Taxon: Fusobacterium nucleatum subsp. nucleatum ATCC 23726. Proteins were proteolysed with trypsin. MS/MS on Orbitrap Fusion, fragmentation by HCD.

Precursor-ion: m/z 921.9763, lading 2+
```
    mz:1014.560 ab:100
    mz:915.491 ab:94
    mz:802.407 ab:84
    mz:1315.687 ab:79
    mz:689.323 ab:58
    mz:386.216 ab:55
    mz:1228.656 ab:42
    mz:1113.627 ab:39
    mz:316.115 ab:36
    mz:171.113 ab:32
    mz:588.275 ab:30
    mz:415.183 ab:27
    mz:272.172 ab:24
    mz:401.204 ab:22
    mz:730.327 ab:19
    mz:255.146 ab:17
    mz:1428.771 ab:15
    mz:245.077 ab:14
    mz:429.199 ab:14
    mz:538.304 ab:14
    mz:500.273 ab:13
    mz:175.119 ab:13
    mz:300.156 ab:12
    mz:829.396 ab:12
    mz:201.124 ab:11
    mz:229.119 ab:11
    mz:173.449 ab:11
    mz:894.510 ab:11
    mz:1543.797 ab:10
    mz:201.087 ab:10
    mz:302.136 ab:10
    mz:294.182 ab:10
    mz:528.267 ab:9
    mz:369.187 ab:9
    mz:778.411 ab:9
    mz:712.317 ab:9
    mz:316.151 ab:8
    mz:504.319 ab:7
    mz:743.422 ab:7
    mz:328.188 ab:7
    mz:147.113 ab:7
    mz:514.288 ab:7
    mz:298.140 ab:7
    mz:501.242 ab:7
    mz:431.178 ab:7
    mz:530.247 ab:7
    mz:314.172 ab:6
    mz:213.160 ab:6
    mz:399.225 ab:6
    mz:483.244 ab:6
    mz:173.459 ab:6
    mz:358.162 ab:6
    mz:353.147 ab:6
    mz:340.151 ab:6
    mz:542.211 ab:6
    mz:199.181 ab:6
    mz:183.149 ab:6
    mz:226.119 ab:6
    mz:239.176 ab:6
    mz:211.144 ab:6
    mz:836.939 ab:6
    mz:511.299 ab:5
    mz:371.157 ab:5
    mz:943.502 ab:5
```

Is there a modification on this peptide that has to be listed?
No, nothing to report.

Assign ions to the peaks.
y9 (1014.560); y8 (915.491); y7 (802.407); y12 (1315.687); y6 (689.323); y3 (386.216); y11 (1228.656); y10 (1113.627); internal AED (316.115); b2 (171.113); y5 (588.275); b4 (415.183); y2 (272.172); internal SDVV (401.204); b7 (730.327); y2-NH3 (255.146); y13 (1428.771); internal ED (245.077); internal AEDL (429.199); a5 (500.273); y1 (175.119); b3 (300.156); b8 (829.396); internal LS (201.124); internal DL (229.119); y14 (1543.797); internal AE (201.087); internal SDV (302.136); b5 (528.267); y3-NH3 (369.187); b7-H2O (712.317); internal DLS (316.151); internal DLS-H2O (298.140); y4 (501.242); internal DLSD (431.178); internal DVV (314.172); internal VI (213.160); internal EDL (358.162); internal EDL-H2O (340.151)

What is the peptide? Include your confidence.
VAEDLSDVVILTSDNPR (99%)

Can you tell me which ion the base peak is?
m/z: 1014.560 | Ion: y9 | Description: the last 9 residues (VILTSDNPR), charge 1+